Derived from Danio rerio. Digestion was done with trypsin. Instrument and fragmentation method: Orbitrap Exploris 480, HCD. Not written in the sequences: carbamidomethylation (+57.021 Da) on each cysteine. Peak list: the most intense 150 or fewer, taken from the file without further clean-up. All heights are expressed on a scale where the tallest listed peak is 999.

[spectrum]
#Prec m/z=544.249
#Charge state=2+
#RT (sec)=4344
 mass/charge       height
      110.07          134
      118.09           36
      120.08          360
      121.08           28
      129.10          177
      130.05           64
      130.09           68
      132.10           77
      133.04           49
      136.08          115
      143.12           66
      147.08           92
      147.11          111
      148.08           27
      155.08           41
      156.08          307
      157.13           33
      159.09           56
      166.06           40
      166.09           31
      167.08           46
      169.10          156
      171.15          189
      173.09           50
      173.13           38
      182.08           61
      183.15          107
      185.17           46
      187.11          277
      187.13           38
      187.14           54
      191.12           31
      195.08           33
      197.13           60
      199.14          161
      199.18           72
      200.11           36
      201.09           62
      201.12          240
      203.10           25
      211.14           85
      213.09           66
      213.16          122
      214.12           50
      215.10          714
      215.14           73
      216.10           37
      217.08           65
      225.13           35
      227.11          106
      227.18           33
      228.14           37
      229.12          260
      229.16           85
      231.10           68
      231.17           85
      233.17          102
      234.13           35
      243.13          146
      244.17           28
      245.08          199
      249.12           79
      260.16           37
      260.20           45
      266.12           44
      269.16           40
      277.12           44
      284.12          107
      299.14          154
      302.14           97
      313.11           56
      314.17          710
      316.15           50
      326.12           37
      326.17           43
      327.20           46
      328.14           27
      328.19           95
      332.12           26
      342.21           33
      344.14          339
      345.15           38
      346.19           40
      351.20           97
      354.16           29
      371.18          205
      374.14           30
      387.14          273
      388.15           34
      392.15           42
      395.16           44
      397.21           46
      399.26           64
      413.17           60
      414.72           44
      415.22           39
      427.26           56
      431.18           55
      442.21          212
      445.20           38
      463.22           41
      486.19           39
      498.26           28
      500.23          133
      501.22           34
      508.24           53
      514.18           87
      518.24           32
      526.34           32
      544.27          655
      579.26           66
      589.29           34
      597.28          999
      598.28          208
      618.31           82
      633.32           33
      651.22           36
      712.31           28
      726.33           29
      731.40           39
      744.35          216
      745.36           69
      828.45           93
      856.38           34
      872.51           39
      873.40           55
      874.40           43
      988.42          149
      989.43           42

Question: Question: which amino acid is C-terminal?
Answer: Histidine, H.

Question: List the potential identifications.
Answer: VDEFPLCAH - confident

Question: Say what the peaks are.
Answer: 110.07 is imm. H, 120.08 is imm. F, 121.08 is imm. F iso1, 133.04 is imm. C(cam), 156.08 is y1, 187.11 is a2, 215.10 is b2, 216.10 is b2 iso1, 227.11 is y2, 299.14 is y5^2+, 316.15 is a3, 344.14 is b3, 371.18 is int. PLC, 387.14 is y3, 388.15 is y3 iso1, 392.15 is int. DEF, 442.21 is int. PLCA, 500.23 is y4, 518.24 is int. FPLC, 597.28 is y5, 598.28 is y5 iso1, 744.35 is y6, 745.36 is y6 iso1, 873.40 is y7, 874.40 is y7 iso1, 988.42 is y8, 989.43 is y8 iso1

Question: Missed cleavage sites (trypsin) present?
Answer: Missed sites: 0.

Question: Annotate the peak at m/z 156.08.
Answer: mz=156.08; ion=y1; description=the last residue (H), charge 1+

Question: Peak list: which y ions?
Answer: y1, y2, y3, y4, y5, y6, y7 and y8.